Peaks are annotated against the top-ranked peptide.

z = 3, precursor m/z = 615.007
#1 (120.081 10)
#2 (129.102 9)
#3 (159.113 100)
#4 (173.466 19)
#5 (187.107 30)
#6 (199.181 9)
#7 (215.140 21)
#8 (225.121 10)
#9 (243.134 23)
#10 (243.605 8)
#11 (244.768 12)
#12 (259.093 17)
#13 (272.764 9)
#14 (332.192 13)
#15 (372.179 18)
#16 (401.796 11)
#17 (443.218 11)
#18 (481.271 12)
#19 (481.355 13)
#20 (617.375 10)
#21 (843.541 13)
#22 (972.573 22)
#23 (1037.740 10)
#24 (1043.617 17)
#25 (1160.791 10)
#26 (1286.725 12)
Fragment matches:
y3 +ANK 332.192
y7 843.541
y8 +E 972.573
y9 +A 1043.617
b2 +SV 187.107
y1-H2O 129.102
a2 159.113
internal EL-CO 215.140
internal EL-H2O 225.121
internal EL 243.134
internal EE 259.093
internal EEL 372.179
Putative peptide: SVEELLEAELLK[+58.0055]VANK
Probability: 0.35
Could also be: none close
Precursor neutral mass: 1841.999 Da

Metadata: Sample organism: Homo sapiens. Proteolysis: trypsin. Data acquired on Orbitrap Fusion.